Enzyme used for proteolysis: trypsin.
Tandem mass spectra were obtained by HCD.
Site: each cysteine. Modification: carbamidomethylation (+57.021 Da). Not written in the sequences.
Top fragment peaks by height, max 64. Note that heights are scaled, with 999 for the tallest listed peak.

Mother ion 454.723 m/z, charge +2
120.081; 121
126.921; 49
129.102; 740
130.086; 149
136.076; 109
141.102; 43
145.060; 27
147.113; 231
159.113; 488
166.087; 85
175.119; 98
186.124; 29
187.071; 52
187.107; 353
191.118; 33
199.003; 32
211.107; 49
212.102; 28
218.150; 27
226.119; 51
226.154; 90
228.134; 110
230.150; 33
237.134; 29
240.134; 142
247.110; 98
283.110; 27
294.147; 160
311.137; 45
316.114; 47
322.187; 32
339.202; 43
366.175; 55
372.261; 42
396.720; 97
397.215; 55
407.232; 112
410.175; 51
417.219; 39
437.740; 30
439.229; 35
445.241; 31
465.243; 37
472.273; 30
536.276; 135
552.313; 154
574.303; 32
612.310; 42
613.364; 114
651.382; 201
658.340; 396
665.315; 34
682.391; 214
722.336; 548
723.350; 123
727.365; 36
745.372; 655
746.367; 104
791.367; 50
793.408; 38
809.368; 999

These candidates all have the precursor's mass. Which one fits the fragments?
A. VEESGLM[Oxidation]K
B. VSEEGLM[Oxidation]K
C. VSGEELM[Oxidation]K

Select C (VSGEELM[Oxidation]K).

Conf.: 99%
Peak assignments: 147.113 [y_1], 294.147 [y_2], 407.232 [y_3], 536.276 [y_4], 665.315 [y_5], 722.336 [y_6], 809.368 [y_7], 187.107 [b_2], 129.102 [y_1-H2O], 130.086 [y_1-NH3], 230.150 [y_2-CH4SO], 472.273 [y_4-CH4SO], 658.340 [y_6-CH4SO], 745.372 [y_7-CH4SO], 226.119 [b_3-H2O], 159.113 [a_2], 145.060 [internal SG], 187.071 [internal GE], 316.114 [internal GEE]